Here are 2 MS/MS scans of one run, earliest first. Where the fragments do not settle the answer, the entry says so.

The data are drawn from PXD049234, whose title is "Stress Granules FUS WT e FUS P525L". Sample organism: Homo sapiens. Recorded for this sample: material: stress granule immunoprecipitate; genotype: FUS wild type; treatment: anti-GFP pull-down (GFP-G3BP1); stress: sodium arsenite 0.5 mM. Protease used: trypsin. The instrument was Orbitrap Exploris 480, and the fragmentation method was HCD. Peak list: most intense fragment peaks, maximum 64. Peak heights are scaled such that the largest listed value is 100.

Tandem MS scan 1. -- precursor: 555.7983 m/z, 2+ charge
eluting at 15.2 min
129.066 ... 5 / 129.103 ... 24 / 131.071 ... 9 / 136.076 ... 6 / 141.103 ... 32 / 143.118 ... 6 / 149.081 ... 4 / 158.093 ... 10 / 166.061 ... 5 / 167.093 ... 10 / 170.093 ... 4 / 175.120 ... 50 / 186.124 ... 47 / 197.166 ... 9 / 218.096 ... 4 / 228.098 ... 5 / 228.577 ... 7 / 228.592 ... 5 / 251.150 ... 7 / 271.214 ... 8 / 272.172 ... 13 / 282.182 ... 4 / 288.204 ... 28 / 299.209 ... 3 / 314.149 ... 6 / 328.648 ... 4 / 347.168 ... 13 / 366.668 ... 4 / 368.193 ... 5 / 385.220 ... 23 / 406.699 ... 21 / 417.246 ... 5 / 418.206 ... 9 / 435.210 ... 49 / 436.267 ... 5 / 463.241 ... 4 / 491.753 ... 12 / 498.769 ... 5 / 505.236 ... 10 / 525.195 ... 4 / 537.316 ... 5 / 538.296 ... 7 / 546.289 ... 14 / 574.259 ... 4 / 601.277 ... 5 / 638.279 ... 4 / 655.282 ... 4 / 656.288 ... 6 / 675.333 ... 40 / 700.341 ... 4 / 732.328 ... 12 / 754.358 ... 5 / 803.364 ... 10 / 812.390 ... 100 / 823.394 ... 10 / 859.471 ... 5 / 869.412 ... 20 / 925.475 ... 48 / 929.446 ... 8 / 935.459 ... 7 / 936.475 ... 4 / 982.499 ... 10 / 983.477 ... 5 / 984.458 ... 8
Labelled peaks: y1-NH3 (158.093), y1 (175.120), b1 (186.124), internal LH (251.150), a2 (271.214), b2-NH3 (282.182), y2 (288.204), b2 (299.209), y6++ (406.699), y3 (417.246), b3 (436.267), y7++ (463.241), internal HEEE (525.195), y4 (546.289), y5 (675.333), y6 (812.390), b6 (823.394), y7 (925.475), b7 (936.475)
Assignment: (cam)-KLHEEELR, more likely than not; else K(cam)LHEEELR, less likely
The fragments leave the site open.

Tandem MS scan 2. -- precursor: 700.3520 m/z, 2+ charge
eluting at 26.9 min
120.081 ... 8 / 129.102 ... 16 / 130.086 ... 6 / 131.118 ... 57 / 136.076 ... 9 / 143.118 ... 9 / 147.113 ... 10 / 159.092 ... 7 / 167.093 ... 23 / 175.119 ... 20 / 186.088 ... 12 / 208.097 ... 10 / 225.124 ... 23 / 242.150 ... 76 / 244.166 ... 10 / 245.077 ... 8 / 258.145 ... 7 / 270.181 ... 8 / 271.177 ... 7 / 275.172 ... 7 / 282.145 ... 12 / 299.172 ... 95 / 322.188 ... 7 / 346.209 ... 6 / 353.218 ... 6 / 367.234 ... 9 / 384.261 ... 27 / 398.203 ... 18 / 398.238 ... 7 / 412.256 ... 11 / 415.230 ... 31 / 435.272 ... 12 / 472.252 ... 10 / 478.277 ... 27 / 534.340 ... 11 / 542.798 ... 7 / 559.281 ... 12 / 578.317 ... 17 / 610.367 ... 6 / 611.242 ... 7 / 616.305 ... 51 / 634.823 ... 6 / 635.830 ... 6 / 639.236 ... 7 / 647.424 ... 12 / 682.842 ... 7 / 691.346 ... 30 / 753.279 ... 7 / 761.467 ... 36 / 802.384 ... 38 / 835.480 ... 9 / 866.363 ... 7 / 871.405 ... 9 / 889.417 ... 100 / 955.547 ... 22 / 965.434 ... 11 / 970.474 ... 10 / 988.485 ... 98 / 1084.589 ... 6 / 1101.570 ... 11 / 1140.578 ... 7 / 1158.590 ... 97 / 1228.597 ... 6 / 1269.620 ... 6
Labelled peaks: Imm-F (120.081), y1 (175.119), b2 (245.077), y2 (322.188), y3 (435.272), y7++ (478.277), y4 (534.340), y8++ (542.798), y9++ (578.317), a5 (611.242), y10++ (635.830), b5 (639.236), y5 (647.424), precursor-H2O++ (691.346), b6 (753.279), y6 (761.467), b7 (866.363), y7 (955.547), b8 (965.434), y8 (1084.589)
Assignment: EDAEH(cam)NLVLFR, more likely than not